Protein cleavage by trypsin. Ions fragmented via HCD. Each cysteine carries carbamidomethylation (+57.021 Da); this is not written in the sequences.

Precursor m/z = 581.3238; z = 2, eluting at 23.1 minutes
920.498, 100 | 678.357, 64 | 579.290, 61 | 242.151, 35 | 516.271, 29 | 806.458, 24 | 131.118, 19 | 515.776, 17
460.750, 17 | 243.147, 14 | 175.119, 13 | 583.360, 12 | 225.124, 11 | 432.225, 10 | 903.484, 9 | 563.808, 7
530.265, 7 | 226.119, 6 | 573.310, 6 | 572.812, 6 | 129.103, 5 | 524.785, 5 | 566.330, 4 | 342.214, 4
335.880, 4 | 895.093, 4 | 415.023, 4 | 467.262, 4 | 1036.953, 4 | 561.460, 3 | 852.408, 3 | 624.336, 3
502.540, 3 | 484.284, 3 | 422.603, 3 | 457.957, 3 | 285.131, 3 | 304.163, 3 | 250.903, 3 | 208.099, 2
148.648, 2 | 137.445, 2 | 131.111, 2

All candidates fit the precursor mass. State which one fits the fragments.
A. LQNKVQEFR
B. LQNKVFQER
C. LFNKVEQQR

Option B, LQNKVFQER. The matched b and y ions number 10 for A, 12 for B and 2 for C.

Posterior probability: 99%
Peaks accounted for:
y1+ 175.119
b2-NH3+ 225.124
b2+ 242.151
internal NK 243.147
y2+ 304.163
internal NKV 342.214
y3+ 432.225
y7++ 460.750
b4-NH3+ 467.262
b4+ 484.284
y8-H2O++ 515.776
y8-NH3++ 516.271
y8++ 524.785
b5-NH3+ 566.330
prec-NH3++ 572.812
prec-NH3++ 13C 573.310
y4+ 579.290
b5+ 583.360
y5+ 678.357
y6+ 806.458
y7-NH3+ 903.484
y7+ 920.498